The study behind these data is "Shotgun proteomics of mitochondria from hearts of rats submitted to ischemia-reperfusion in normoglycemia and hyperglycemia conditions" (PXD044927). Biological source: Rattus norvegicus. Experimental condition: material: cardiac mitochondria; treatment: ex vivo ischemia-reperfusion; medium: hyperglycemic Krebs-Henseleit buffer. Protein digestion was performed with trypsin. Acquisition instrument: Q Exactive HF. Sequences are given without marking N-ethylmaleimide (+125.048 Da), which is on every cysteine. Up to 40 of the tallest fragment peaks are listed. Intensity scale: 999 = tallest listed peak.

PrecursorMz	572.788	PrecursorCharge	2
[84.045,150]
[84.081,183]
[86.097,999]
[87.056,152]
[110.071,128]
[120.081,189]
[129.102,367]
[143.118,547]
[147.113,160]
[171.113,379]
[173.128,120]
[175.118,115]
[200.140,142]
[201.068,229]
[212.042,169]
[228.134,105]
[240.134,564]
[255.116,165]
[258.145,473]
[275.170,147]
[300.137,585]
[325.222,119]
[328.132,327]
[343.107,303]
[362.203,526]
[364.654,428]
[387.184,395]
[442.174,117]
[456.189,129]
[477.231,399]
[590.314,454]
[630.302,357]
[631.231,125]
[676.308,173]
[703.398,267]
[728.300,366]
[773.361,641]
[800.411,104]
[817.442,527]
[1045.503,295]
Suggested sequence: VCNLIDSGAK [0.99]
Molecular formula: C48H81N13O17S; Calculated mass: 1143.5594 Da; Explained intensity: 56%; Cleavages seen: 8 of 9; Taxon: Rattus norvegicus
Ions assigned:
147.113	y1+ +K
275.170	y3+ +GA
362.203	y4+ +S
477.231	y5+ +D
590.314	y6+ +I
703.398	y7+ +L
817.442	y8+ +N
1045.503	y9+ +C
328.132	b2+ +VC
442.174	b3+ +N
129.102	y1-H2O+
200.140	y2-H2O+
258.145	y3-NH3+
800.411	y8-NH3+
300.137	a2+
228.134	internal-NL
343.107	internal-CN
456.189	internal-CNL
84.081	imm K-NH3
86.097	imm L/I
87.056	imm N